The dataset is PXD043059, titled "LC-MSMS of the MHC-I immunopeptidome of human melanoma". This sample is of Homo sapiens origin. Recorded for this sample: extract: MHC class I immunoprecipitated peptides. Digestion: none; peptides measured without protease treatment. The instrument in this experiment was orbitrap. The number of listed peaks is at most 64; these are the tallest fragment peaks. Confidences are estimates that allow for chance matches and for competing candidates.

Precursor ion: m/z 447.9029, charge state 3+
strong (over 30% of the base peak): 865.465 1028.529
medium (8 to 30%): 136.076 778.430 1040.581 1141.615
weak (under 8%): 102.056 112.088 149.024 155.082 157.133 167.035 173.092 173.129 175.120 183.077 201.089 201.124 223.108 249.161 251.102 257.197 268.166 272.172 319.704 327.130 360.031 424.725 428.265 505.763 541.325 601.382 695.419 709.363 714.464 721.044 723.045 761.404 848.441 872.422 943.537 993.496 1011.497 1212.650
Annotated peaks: 102.056 a1, 112.088 imm. R-17, 136.076 imm. Y, 173.092 a2, 175.120 y1, 183.077 b2-18, 201.089 b2, 223.108 int(YS-28), 251.102 int(YS), 424.725 y7-17^2+, 505.763 y8-18^2+, 541.325 y4-17, 761.404 y6-17, 778.430 y6, 848.441 y7-17, 865.465 y7, 1011.497 y8-17, 1028.529 y8, 1141.615 y9, 1212.650 y10
Rank 1: EAIYSGYIRNR
Confidence: very strong, 99%
Elemental formula: C59H92N18O18
Bond coverage: 6 of 10
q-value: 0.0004
Protein match: Structural maintenance of chromosomes flexible hinge domain-containing protein 1 (SMCHD1, A6NHR9)
Order not fixed by the main ion series: G6-N10